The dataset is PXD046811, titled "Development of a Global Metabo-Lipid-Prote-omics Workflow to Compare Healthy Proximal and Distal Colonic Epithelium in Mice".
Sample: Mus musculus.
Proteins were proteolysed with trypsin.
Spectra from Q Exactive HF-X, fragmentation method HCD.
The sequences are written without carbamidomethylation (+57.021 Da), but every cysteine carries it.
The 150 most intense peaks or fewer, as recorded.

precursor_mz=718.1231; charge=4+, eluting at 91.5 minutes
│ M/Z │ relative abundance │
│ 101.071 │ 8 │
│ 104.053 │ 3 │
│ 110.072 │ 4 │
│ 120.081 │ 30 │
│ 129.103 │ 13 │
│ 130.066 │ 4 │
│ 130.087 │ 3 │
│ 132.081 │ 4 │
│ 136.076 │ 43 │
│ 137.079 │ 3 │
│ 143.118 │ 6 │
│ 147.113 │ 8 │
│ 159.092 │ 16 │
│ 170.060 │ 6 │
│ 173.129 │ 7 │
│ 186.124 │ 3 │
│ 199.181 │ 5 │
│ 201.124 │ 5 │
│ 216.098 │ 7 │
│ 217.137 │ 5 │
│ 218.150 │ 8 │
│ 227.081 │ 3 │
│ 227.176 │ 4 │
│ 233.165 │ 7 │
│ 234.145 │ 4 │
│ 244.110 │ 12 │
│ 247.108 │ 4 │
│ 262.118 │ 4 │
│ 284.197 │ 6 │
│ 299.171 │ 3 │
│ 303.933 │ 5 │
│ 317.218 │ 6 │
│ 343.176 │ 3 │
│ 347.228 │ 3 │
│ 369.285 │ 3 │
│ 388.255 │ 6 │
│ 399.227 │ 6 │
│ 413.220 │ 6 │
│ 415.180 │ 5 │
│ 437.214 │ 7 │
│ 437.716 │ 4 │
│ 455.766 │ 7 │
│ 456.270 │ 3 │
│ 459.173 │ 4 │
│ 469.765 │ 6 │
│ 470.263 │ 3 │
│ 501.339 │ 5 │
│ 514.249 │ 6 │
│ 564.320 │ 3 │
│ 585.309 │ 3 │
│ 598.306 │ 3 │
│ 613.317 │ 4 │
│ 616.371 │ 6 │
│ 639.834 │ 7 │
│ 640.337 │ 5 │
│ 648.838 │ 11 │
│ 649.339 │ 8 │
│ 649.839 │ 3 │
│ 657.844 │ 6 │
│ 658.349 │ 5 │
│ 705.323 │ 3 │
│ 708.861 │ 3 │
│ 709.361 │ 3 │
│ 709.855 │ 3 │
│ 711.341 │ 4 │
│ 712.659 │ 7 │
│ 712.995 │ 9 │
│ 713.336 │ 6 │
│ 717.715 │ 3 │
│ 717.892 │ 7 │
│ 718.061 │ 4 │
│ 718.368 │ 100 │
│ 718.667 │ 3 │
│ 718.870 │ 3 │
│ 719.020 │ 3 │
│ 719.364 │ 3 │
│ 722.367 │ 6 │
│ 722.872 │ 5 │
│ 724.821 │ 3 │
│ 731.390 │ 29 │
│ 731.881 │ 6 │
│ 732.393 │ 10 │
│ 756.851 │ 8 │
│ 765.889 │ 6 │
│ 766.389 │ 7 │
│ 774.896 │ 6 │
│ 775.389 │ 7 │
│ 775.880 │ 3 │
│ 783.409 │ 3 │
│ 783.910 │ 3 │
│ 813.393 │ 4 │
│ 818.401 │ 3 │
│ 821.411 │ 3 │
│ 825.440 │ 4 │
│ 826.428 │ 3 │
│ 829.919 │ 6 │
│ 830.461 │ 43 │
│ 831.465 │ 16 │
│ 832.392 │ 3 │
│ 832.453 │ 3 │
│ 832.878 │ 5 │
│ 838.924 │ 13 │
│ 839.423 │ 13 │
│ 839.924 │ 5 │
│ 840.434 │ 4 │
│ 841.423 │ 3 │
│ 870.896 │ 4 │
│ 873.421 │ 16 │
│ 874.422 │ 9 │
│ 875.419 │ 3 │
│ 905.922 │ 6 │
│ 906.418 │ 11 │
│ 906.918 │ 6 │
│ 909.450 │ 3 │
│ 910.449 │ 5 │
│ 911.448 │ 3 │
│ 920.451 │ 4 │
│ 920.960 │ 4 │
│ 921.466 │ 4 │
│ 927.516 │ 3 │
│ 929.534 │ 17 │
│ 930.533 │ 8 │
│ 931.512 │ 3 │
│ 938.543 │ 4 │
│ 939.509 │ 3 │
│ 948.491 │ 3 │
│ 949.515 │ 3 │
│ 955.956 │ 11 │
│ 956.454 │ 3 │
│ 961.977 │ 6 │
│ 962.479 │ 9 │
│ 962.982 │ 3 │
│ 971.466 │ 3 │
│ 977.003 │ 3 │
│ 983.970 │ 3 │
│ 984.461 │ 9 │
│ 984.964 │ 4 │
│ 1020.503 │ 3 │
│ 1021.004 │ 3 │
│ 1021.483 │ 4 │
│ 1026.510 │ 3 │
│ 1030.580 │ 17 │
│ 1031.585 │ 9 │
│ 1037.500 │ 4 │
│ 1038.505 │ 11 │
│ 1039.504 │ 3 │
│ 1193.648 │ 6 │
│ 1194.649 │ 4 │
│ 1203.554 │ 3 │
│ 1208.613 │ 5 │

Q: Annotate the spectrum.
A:
m/z 830.461: y8
m/z 136.076: imm Y
m/z 120.081: imm F
m/z 731.390: y7
m/z 1030.580: y10
m/z 929.534: y9
m/z 831.465: y8 13C
m/z 839.423: b15++ 13C
m/z 838.924: b15++
m/z 129.103: y1-H2O
m/z 648.838: b12-H2O++
m/z 732.393: y7 13C
m/z 1031.585: y10 13C
m/z 962.479: b17-NH3++
m/z 147.113: y1
m/z 649.339: b12-H2O++ 13C
m/z 218.150: y2
m/z 101.071: imm Q
m/z 930.533: y9 13C
m/z 766.389: b14-NH3++
m/z 639.834: y23++++
m/z 216.098: int(SQ)
m/z 722.367: b13-H2O++
m/z 616.371: y6
m/z 961.977: b17-H2O++
m/z 284.197: int(IAV)
m/z 1193.648: y11
m/z 657.844: b12++
m/z 388.255: y4
m/z 829.919: b15-H2O++
m/z 774.896: b14++
m/z 765.889: b14-H2O++
m/z 317.218: y3
m/z 413.220: b7++
m/z 469.765: b8++
m/z 399.227: int(DIAV)
m/z 658.349: b12++ 13C
m/z 201.124: y2-NH3
m/z 722.872: b13-H2O++ 13C
m/z 501.339: y5
m/z 839.924: b15++ 13C2
m/z 415.180: int(DDIA)
m/z 920.960: b16++ 13C
m/z 825.440: b7
m/z 920.451: b16++
m/z 262.118: int(NF)
m/z 110.072: imm H
m/z 921.466: b16++ 13C2
m/z 1194.649: y11 13C
m/z 137.079: imm Y 13C
m/z 186.124: b2
m/z 130.087: y1-NH3
m/z 962.982: b17-NH3++ 13C
m/z 598.306: b11-H2O++
m/z 649.839: b12-H2O++ 13C2
m/z 564.320: b5
m/z 1021.004: b18++ 13C
m/z 1020.503: b18++
m/z 470.263: b8++ 13C

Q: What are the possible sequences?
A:
1) GKQIHNFISTSTFSQYTVVDDIAVAK: secure